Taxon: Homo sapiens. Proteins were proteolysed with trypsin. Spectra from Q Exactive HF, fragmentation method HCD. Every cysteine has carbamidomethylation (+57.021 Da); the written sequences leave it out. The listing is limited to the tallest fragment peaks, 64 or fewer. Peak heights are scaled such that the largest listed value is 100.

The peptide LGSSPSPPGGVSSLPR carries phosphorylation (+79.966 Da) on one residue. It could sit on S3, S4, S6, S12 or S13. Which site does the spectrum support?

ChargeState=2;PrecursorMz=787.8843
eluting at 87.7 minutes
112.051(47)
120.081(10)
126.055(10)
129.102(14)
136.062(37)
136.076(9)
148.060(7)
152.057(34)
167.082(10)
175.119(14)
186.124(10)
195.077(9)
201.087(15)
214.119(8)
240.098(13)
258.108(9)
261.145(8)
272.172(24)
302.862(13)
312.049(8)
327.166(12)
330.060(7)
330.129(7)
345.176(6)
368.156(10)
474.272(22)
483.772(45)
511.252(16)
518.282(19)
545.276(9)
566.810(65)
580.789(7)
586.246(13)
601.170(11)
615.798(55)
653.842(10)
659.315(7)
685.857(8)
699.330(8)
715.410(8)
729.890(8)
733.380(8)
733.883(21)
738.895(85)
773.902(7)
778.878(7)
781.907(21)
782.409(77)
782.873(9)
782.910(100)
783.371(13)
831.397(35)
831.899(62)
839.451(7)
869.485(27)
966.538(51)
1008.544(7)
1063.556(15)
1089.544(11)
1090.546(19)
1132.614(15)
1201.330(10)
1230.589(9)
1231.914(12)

The peptide is LGSSPS(+79.97)PPGGVSSLPR, with the modification on S6. Putting the modification on S6 matches b4 at 345.176, y12^2+ at 615.798 and y12 at 1230.589; putting it on S4 does not. The ions y12^2+ at 615.798, y13^2+ at 659.315 and y12 at 1230.589 fit S6 and not S3. Placement on S6 fits y10^2+ at 483.772, y9 at 869.485 and y10 at 966.538; placement on S12 does not.

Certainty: very high, 99%
Explained peaks:
* 175.119 = y1
* 272.172 = y2
* 715.410 = y7
* 869.485 = y9
* 966.538 = y10
* 483.772 = y10^2+
* 1230.589 = y12
* 615.798 = y12^2+
* 659.315 = y13^2+
* 345.176 = b4
* 518.282 = y11-98^2+
* 1132.614 = y12-98
* 566.810 = y12-98^2+
* 653.842 = y14-98^2+
* 327.166 = b4-18
* 511.252 = b6-98
* 738.895 = precursor-98^2+
* 778.878 = precursor-18^2+
* 214.119 = int GGV